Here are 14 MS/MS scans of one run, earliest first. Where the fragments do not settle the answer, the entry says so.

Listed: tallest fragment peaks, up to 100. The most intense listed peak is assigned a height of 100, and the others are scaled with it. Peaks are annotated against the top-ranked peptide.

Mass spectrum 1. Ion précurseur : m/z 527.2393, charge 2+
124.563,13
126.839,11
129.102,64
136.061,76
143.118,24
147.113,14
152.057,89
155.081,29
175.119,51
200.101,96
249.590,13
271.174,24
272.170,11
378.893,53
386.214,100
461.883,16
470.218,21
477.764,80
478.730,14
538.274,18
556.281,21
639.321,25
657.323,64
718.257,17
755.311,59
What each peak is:
y1	175.119
y3	386.214
y6	755.311
b3	200.101
y5-H3PO4	556.281
y6-H3PO4	657.323
Top candidate: AGAVTST[Phospho]PNR (toss-up); AGAVTS[Phospho]TPNR (long shot)
Protein match: Protein phosphatase 1H (PPM1H, Q9ULR3) | Residues: 107-116

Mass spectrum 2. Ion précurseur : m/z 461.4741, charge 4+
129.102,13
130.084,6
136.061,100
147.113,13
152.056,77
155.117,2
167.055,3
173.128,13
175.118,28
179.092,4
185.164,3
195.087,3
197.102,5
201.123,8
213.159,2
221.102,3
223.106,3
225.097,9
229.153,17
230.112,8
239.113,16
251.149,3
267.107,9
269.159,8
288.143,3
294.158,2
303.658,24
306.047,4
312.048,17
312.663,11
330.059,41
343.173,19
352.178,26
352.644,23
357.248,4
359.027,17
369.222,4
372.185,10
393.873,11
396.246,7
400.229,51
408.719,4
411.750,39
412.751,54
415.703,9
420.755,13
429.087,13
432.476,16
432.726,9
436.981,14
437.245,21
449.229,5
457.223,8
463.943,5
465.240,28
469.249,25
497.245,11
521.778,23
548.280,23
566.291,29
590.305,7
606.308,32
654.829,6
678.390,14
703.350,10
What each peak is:
y1	175.118
y3	400.229
y5(2+)	352.644
b2	239.113
b4	437.245
b5	566.291
b6	703.350
b6(2+)	352.178
b7(2+)	408.719
y4-H3PO4	469.249
y5-H3PO4	606.308
y5-H3PO4(2+)	303.658
y6-H3PO4(2+)	372.185
y7-H3PO4(2+)	415.703
y8-H3PO4(2+)	465.240
y9-H3PO4(2+)	521.778
y10-H3PO4(2+)	590.305
y11-H3PO4(2+)	654.829
b2-H2O	221.102
b5-H2O	548.280
b6-H2O(2+)	343.173
prec-H3PO4(4+)	436.981
internal-TV-CO	173.128
internal-LV-CO	185.164
internal-SH-CO	197.102
internal-TV	201.123
internal-LV	213.159
internal-SH	225.097
internal-HL	251.149
internal-EH	267.107
Top candidate: HTVVEHLVSHHS[Phospho]PQR (near certain)
Molecular formula: C76H120N27O25P | Mass error: -0.7 ppm | Bonds covered: 8 of 14 | Protein match: Zinc finger protein 362 (ZNF362, Q5T0B9) | Residues: 393-407

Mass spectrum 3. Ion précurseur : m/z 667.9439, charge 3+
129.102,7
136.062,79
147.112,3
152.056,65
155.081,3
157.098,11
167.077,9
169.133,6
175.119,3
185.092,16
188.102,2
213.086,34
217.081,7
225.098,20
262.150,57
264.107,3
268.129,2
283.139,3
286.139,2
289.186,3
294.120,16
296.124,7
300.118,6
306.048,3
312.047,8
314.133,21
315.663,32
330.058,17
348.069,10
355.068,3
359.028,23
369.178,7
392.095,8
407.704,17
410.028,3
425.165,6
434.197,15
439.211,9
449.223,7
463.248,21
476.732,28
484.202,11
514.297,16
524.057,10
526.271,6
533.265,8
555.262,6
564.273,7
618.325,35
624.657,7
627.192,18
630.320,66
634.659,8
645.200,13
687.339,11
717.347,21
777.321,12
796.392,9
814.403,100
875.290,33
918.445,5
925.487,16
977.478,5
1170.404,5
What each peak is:
y1	175.119
y2	262.150
y4	434.197
y5	533.265
y6	630.320
y6(2+)	315.663
y7	717.347
y8	814.403
y8(2+)	407.704
y11(2+)	564.273
b2	225.098
b3	392.095
b8	875.290
y8-H2O	796.392
y9-H2O(2+)	449.223
y11-H2O(2+)	555.262
b3-H3PO4	294.120
b6-H2O	645.200
b8-H3PO4	777.321
b11-H2O	1170.404
internal-VG-CO	129.102
internal-VG	157.098
internal-PS	185.092
internal-PD	213.086
internal-DT	217.081
internal-TPS-H2O	268.129
internal-TPS	286.139
internal-PDT-H2O	296.124
internal-SPD	300.118
internal-PDT	314.133
internal-PSSP	369.178
internal-PDPD	425.165
internal-PSSPD	484.202
Top candidate: SHS[Phospho]PSSPDPDTPSPVGDSR (very likely)
Molecular formula: C78H121N24O36P | Mass error: -0.7 ppm | Bonds covered: 10 of 18 | Protein match: Stromal interaction molecule 1 (STIM1, Q13586) | Residues: 616-634

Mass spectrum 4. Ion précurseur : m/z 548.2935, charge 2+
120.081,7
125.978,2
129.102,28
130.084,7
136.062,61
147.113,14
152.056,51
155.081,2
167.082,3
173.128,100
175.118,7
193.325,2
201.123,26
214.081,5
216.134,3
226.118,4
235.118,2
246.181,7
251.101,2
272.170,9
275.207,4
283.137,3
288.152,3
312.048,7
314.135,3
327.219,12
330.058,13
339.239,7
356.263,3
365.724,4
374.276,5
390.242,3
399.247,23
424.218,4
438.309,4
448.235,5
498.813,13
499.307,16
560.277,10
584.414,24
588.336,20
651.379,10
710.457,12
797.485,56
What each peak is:
y1	147.113
y2	246.181
y3	374.276
y5	584.414
y8(2+)	448.235
b2	201.123
b3	288.152
y1-H2O	129.102
y1-NH3	130.084
y3-H2O	356.263
y6-H3PO4(2+)	327.219
y7-H3PO4	710.457
y8-H3PO4	797.485
y8-H3PO4(2+)	399.247
a2	173.128
prec-H3PO4(2+)	499.307
internal-PLK	339.239
internal-PLKV	438.309
Top candidate: SLSGS[Phospho]PLKVK (near certain)
Molecular formula: C45H83N12O17P | Mass error: -1.1 ppm | Bonds covered: 6 of 9 | Protein match: Tyrosine-protein kinase BAZ1B (BAZ1B, Q9UIG0) | Residues: 345-354

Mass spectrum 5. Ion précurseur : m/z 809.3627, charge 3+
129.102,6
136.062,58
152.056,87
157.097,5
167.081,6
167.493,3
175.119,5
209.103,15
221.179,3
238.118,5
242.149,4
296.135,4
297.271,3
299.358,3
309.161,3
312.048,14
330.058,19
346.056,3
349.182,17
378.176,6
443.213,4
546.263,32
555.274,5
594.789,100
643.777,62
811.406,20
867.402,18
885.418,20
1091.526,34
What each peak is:
y1	175.119
y3	349.182
y7	811.406
y12(2+)	643.777
b2	209.103
b3	296.135
b8	885.418
b8(2+)	443.213
y11-H3PO4	1091.526
y11-H3PO4(2+)	546.263
y12-H3PO4(2+)	594.789
b8-H2O	867.402
Top candidate: AHSLM[Oxidation]ELSPSAPPGGS[Phospho]PHLDSSR (very likely)
Molecular formula: C98H157N30O38PS | Mass error: -2.9 ppm | Bonds covered: 7 of 22 | Protein match: Stromal interaction molecule 1 (STIM1, Q13586) | Residues: 593-615

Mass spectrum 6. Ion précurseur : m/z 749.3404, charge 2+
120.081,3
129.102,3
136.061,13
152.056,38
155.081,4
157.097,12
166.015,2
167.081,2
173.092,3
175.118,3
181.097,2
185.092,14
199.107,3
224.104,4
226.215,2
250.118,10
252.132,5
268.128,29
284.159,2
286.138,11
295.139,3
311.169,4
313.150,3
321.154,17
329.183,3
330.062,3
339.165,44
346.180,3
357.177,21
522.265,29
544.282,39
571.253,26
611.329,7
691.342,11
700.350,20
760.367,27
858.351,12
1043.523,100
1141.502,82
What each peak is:
y1	175.118
y3	346.180
y5	544.282
y7	858.351
y10	1141.502
y10(2+)	571.253
b2	185.092
b3	286.138
b4	357.177
y7-H3PO4	760.367
y10-H3PO4	1043.523
y10-H3PO4(2+)	522.265
b2-H2O	167.081
b3-H2O	268.128
b4-H2O	339.165
a2	157.097
a4	329.183
prec-H3PO4(2+)	700.350
internal-TA-H2O	155.081
internal-TA	173.092
internal-PT-H2O	181.097
internal-PT	199.107
internal-PSV	284.159
immonium F	120.081
Top candidate: SPTAPSVFS[Phospho]PTGNR (near certain)
Molecular formula: C61H97N18O24P | Mass error: +0.1 ppm | Bonds covered: 7 of 13 | Protein match: Negative elongation factor A (NELFA, Q9H3P2) | Residues: 225-238

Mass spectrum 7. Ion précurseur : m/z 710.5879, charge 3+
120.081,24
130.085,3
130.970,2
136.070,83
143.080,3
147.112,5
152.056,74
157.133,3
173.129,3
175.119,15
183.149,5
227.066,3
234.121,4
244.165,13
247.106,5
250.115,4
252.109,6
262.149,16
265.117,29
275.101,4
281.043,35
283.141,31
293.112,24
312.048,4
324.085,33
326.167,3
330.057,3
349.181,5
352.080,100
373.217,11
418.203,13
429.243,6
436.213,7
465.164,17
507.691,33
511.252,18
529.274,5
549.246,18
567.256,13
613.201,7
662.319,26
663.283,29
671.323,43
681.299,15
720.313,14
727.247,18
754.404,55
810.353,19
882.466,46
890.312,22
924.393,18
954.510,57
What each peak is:
y1	175.119
y2	262.149
y3	349.181
b3	252.109
b6	613.201
b8	727.247
b9	890.312
y4-H3PO4	418.203
y5-H3PO4	549.246
y6-H3PO4	663.283
y7-H3PO4	810.353
y8-H3PO4	924.393
immonium F	120.081
Top candidate: GGHMDDGGYSMNFNMS[Phospho]SSR (likely); GGHMDDGGYS[Phospho]MNFNMSSSR (long shot); GGHMDDGGYSMNFNMSS[Phospho]SR (long shot)

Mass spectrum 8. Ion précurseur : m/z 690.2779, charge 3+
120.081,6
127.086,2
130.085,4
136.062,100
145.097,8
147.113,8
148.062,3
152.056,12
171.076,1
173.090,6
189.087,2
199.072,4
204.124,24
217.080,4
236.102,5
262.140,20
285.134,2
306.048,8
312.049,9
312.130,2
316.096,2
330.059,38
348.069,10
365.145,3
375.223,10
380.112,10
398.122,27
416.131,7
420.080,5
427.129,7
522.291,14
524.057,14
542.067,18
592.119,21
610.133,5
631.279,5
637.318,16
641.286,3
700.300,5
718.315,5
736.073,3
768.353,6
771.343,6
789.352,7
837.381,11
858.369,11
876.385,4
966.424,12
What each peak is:
y1	147.113
y2	262.140
y3	375.223
y4	522.291
y5	637.318
y6	768.353
b2	173.090
b6	631.279
b7	718.315
b8	789.352
b9	876.385
y1-NH3	130.085
y7-H3PO4	837.381
y8-H3PO4	966.424
b7-H2O	700.300
b8-H2O	771.343
b9-H2O	858.369
a2	145.097
internal-SSH	312.130
immonium F	120.081
Top candidate: ATSSHFSASEES[Phospho]MDFLDK (very likely)
Molecular formula: C84H126N21O36PS | Mass error: -0.7 ppm | Bonds covered: 11 of 17 | Protein match: MYND-type zinc finger-containing chromatin reader ZMYND8 (ZMYND8, Q9ULU4) | Residues: 454-471

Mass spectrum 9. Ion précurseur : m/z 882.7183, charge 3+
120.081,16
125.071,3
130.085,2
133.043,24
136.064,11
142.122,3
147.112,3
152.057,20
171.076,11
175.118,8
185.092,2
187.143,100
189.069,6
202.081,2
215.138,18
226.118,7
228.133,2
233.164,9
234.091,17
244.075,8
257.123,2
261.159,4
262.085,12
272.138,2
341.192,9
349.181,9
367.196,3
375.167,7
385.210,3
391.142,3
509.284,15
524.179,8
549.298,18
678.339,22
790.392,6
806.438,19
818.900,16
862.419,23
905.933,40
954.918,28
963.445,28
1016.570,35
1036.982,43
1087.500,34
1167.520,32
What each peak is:
y1	175.118
y3	349.181
y5	549.298
y6	678.339
y7	806.438
y9	1016.570
y17(2+)	954.918
b2	215.138
b3	375.167
y14-H3PO4(2+)	790.392
y15-H3PO4(2+)	818.900
y16-H3PO4(2+)	862.419
y17-H3PO4(2+)	905.933
y18-H3PO4(2+)	963.445
y19-H3PO4(2+)	1036.982
y20-H3PO4(2+)	1087.500
y21-H3PO4(2+)	1167.520
a2	187.143
internal-C[Carbamidomethyl]T-CO	234.091
internal-C[Carbamidomethyl]T-H2O	244.075
internal-C[Carbamidomethyl]T	262.085
internal-C[Carbamidomethyl]TFD	524.179
immonium F	120.081
immonium C(cam)	133.043
Top candidate: TIC[Carbamidomethyl]TFDSSGFESMS[Phospho]PIKETVSSR (very likely); TIC[Carbamidomethyl]TFDSSGFES[Phospho]MSPIKETVSSR (long shot)
Molecular formula: C108H173N28O43PS2 | Mass error: -2.3 ppm | Bonds covered: 9 of 22 | Protein match: Cell division cycle-associated protein 2 (CDCA2, Q69YH5) | Residues: 923-945

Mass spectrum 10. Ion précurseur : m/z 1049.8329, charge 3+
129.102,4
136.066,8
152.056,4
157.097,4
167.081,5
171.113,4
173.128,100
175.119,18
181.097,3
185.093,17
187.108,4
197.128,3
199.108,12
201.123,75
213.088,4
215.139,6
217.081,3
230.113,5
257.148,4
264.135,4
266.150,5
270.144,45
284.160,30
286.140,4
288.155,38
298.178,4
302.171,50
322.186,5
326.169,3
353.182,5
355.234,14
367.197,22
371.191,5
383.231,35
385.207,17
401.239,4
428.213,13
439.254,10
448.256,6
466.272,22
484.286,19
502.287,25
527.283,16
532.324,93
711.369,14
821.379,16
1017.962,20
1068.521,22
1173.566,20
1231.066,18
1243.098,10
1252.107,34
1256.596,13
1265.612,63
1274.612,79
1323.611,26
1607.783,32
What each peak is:
y1	175.119
y2	322.186
y4	532.324
y17(2+)	1017.962
y23(2+)	1323.611
b2	201.123
b3	288.155
b4	401.239
b5	502.287
y9-H3PO4	1068.521
y14-H3PO4	1607.783
y23-H3PO4(2+)	1274.612
b3-H2O	270.144
b4-H2O	383.231
a2	173.128
internal-PS-CO	157.097
internal-PS-H2O	167.081
internal-TP-CO	171.113
internal-TP-H2O	181.097
internal-PS	185.093
internal-VS	187.108
internal-LT-H2O	197.128
internal-TP	199.108
internal-PD	213.088
internal-LT	215.139
internal-TQ	230.113
internal-SLT-H2O	284.160
internal-TPS	286.140
internal-SLT	302.171
internal-PDL	326.169
internal-PTTQ	428.213
internal-PTTQV	527.283
Top candidate: TVSLTPSPTTQVETPDLVDHDNTS[Phospho]PLFR (likely); TVSLTPSPTTQVETPDLVDHDNT[Phospho]SPLFR (long shot)
Protein match: Tyrosine-protein phosphatase non-receptor type 12 (PTPN12, Q05209) | Residues: 565-592

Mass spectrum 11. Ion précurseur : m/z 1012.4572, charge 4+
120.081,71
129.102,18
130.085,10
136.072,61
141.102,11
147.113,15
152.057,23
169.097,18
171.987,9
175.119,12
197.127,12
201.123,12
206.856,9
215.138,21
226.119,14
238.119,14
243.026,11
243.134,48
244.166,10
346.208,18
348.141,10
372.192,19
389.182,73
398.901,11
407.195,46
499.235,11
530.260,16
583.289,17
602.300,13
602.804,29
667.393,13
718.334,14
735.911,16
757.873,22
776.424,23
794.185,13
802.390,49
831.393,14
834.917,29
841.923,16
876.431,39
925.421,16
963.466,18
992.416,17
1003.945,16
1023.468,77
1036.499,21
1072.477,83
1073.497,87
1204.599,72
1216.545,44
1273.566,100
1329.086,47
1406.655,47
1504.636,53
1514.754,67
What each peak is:
y1	175.119
y7	776.424
y9	1036.499
y11	1204.599
y11(2+)	602.804
y15(2+)	802.390
b2	243.134
b23(2+)	1329.086
y19-H3PO4(2+)	1023.468
b3-H2O	372.192
b5-H2O	530.260
a2	215.138
immonium F	120.081
Top candidate: ELFASALSNDLLQNC[Carbamidomethyl]QVS[Phospho]EEDGRGEPAMESSQIVSR (toss-up); ELFASALS[Phospho]NDLLQNC[Carbamidomethyl]QVSEEDGRGEPAMESSQIVSR (long shot); ELFAS[Phospho]ALSNDLLQNC[Carbamidomethyl]QVSEEDGRGEPAMESSQIVSR (long shot)

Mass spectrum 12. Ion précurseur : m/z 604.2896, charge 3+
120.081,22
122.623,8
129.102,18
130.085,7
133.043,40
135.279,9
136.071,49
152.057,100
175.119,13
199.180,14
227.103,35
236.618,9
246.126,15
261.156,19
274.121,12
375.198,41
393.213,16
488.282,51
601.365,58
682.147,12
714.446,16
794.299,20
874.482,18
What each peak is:
y2	261.156
y3	375.198
y4	488.282
y5	601.365
y6	714.446
y7	874.482
y1-H2O	129.102
y1-NH3	130.085
immonium C(cam)	133.043
Top candidate: MDYPEMGLC[Carbamidomethyl]IIINNK (very likely)
Molecular formula: C78H127N19O24S3 | Mass error: +0.3 ppm | Bonds covered: 6 of 14 | Protein match: Caspase-3 (CASP3, P42574) | Residues: 39-53

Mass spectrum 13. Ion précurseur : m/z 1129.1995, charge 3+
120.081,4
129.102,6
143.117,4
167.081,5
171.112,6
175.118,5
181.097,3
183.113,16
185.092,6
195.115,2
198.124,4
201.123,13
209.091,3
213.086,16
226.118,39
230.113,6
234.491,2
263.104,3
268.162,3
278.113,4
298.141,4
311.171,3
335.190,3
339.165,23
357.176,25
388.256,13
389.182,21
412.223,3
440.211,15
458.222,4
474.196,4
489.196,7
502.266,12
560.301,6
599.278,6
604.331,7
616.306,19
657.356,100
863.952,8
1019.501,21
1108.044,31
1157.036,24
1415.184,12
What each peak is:
y3	335.190
y5	560.301
y6	657.356
y20(2+)	1157.036
b3	357.176
b4	458.222
y1-H2O	129.102
y16-H3PO4(2+)	863.952
y20-H3PO4(2+)	1108.044
b3-H2O	339.165
b4-H2O	440.211
a2	201.123
internal-PQ-CO	198.124
internal-PQ	226.118
internal-QT	230.113
internal-FD	263.104
internal-PEA	298.141
internal-PQY	389.182
internal-NPFD	474.196
internal-PFDE	489.196
internal-PQYL	502.266
internal-PQYLN	616.306
immonium F	120.081
Top candidate: EVQTPQYLNPFDEPEAFVTIKDS[Phospho]PPQSTK (likely); EVQTPQYLNPFDEPEAFVT[Phospho]IKDSPPQSTK (long shot)
Protein match: EH domain-binding protein 1 (EHBP1, Q8NDI1) | Residues: 313-341

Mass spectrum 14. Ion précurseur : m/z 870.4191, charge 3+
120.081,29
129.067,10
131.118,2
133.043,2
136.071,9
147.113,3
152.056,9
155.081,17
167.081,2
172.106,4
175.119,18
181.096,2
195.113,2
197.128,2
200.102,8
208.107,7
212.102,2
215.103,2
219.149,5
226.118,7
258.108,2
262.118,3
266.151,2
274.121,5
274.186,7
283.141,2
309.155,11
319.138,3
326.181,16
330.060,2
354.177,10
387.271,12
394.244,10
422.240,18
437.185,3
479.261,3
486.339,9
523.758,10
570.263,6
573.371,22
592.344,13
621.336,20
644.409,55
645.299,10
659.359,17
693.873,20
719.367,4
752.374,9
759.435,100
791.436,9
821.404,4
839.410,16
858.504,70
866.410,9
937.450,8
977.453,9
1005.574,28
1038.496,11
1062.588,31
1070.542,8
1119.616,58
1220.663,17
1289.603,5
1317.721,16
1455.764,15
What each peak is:
y1	175.119
y2	274.186
y3	387.271
y4	486.339
y5	573.371
y6	644.409
y7	759.435
y8	858.504
y9	1005.574
y10	1062.588
y11	1119.616
y12	1220.663
y13	1317.721
y13(2+)	659.359
b2	129.067
b3	200.102
b5	354.177
b8	621.336
b10	791.436
b12	1038.496
y14-H3PO4(2+)	693.873
a3	172.106
a5	326.181
internal-PG	155.081
internal-GPG	212.102
internal-VD	215.103
internal-GAP	226.118
internal-GGF	262.118
internal-LC[Carbamidomethyl]	274.121
internal-GAPG	283.141
internal-PGPG	309.155
internal-PGPGL	422.240
internal-PGPGLG	479.261
immonium F	120.081
immonium C(cam)	133.043
Top candidate: AGAPGPGLGLC[Carbamidomethyl]SSS[Phospho]PTGGFVDASVLVR (very likely)
Molecular formula: C109H178N31O39PS | Mass error: -0.1 ppm | Bonds covered: 19 of 26 | Protein match: E1A-binding protein p400 (EP400, Q96L91) | Residues: 152-178

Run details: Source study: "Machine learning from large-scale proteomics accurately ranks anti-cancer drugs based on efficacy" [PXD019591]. The biological material was derived from Homo sapiens. The sample: material: cancer cell line. Digestion of the proteins employed trypsin. Spectra from Q Exactive Plus.